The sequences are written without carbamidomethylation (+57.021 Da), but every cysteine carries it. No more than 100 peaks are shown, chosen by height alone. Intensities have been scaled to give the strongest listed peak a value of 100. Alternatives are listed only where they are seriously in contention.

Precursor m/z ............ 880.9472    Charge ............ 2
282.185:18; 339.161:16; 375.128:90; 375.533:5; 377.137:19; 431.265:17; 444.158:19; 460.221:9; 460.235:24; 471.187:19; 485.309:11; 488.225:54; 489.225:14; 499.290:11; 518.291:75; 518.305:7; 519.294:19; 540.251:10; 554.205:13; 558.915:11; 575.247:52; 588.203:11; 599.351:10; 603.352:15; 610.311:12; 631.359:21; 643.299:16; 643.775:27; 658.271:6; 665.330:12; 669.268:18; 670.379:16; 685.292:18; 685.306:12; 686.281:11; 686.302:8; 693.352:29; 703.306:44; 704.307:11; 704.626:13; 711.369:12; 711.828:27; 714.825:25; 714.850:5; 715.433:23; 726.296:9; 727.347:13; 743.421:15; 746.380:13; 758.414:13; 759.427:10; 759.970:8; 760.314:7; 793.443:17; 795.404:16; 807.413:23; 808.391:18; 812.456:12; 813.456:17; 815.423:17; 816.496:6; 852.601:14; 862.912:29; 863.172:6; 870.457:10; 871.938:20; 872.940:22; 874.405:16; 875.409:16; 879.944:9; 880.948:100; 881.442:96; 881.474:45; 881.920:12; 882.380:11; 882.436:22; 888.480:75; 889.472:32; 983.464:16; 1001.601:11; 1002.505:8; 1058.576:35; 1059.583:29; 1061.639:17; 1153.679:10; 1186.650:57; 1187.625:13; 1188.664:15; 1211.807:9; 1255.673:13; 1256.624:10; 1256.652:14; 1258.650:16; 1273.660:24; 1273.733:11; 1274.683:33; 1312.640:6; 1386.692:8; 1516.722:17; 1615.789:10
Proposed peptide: MDQISQGIEQLSNAVK
Reliability: very high, 99%
Formula: C73H125N21O27S
Calculated monoisotopic mass: 1759.8774 Da
Share of listed intensity explained: 42%
Bond coverage: 10 of 15
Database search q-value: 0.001
Protein match: Family 17 glucosidase (DAPK24_045580, A0AAV5R9C2)
Position in protein: 177-192
Organism: Pichia kluyveri
Measured neutral mass: 1759.880 Da
Termini: one end was not made by the enzyme
Residues the ladder does not order: D2-Q3, Q10-L11, N13-K16
Explained peaks:
y4: 431.27
y5: 518.29
y7: 759.43
y8: 888.48
y10: 1058.58
y11: 1186.65
y12: 1273.66
y15++: 815.42
b3: 375.13
b4: 488.23
b5: 575.25
b6: 703.31
b7: 760.31
y8-H2O: 870.46
y12-H2O: 1255.67
y12-NH3: 1256.65
b4-NH3: 471.19
b6-H2O: 685.29
b6-NH3: 686.28
b12-H2O: 1312.64
a4: 460.22
prec-H2O++: 871.94
prec++: 880.95
b4 isotope: 489.23
y5 isotope: 519.29
b6-H2O isotope: 686.30
b6 isotope: 704.31
y10 isotope: 1059.58

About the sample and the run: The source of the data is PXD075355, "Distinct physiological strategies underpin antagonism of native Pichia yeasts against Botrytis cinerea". Species listed for the study: Pichia kudriavzevii and Pichia kluyveri. Experimental condition: material: cells from culture; treatment: mono-culture. The protein sample was treated with trypsin for digestion. The peptides were measured on timsTOF Pro.